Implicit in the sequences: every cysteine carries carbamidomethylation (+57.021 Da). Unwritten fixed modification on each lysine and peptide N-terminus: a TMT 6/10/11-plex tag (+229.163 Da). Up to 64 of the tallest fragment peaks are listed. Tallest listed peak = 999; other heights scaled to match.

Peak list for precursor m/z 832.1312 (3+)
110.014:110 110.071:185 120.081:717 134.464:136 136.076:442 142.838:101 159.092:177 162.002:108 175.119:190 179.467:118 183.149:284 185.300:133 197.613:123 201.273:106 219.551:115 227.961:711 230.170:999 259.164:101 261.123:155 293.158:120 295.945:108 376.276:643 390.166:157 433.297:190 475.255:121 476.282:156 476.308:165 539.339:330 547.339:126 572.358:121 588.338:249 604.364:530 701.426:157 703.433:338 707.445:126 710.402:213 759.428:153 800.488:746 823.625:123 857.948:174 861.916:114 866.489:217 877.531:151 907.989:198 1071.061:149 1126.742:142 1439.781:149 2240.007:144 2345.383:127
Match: NMIIVPEMTGSIIGVYNGK
Chance of being right: 0.99
Calculated mass: 2493.3741 Da
Precursor mass error: -0.9 ppm
Intensity explained: 36%
Cleavages seen: 9 of 18
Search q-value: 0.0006
Protein's organism: Drosophila melanogaster
Measured neutral mass: 2493.372 Da
Order taken from the database: N1-M2, P6-I13, G14-V15
Interpreted peaks:
230.170 → intact tag
800.488 → b5
376.276 → y1
136.076 → Imm-Y
588.338 → b3
866.489 → y6
710.402 → y4
433.297 → y2
701.426 → b4
547.339 → y3
475.255 → b2

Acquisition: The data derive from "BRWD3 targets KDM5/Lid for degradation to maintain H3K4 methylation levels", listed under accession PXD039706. Species sampled: Drosophila melanogaster. Conditions of this sample: material: embryos; time: 18-24 h after egg laying; extract: anti-HA immunoprecipitation; mixed conditions: BRWD3-HA IP and Oregon-R control IP, 3 replicates each. Protease used: trypsin. These are HCD spectra acquired on Orbitrap Fusion.